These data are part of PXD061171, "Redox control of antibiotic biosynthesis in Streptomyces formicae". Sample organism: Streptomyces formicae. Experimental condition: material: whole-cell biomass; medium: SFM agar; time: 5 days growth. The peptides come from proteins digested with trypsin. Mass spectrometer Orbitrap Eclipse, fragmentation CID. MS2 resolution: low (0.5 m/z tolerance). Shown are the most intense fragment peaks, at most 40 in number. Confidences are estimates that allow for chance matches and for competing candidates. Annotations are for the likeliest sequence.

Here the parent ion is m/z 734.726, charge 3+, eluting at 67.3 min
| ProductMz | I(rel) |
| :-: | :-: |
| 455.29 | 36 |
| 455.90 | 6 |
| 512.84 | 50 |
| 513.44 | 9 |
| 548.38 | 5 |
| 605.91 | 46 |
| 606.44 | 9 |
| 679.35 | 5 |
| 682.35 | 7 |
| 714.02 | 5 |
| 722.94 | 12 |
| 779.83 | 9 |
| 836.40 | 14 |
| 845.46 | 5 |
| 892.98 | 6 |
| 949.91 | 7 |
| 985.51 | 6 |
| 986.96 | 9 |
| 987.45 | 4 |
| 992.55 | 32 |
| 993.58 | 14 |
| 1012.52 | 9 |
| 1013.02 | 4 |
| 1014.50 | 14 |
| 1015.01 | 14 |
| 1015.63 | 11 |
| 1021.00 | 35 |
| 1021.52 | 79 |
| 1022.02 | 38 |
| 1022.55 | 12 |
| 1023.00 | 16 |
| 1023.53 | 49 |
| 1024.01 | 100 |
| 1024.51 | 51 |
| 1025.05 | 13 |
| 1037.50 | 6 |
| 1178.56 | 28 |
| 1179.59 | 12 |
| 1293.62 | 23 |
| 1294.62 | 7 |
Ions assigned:
ion	m/z
y7+	845.46
y8+ +F	992.55
y10+ +AD	1178.56
y11+ +D	1293.62
b3++ +[TMTpro]-K[TMTpro]GD	455.29
b4+ +D	1024.51
b4++	512.84
b5++ +A	548.38
b6++ +D	605.91
b7++ +F	679.35
b8++ +S	722.94
b9++ +N	779.83
b10++ +I	836.40
b11++ +I	892.98
b12++ +N	949.91
b13++ +E	1014.50
b8-H2O++	714.02
y8+ 13C	993.58
y10+ 13C	1179.59
y11+ 13C	1294.62
Suggested sequence: [TMTpro]-K[TMTpro]GDDADFSNIINER
Est. probability: 99%
Next best: none
Modified residues: a TMTpro tag on the N-terminus and a TMTpro tag on K1; Chemical formula: C82[13C]14H154N22[15N]4O32; Calculated monoisotopic mass: 2201.1574 Da; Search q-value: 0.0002; Protein match: Oligopeptide ABC transporter, periplasmic oligopeptide-binding protein OppA (KY5_0067, A0A291Q0Q4); Location: 438-451; Taxon: Streptomyces formicae; Precursor neutral mass: 2201.156 Da; Residues whose order the peaks leave open: K1-D3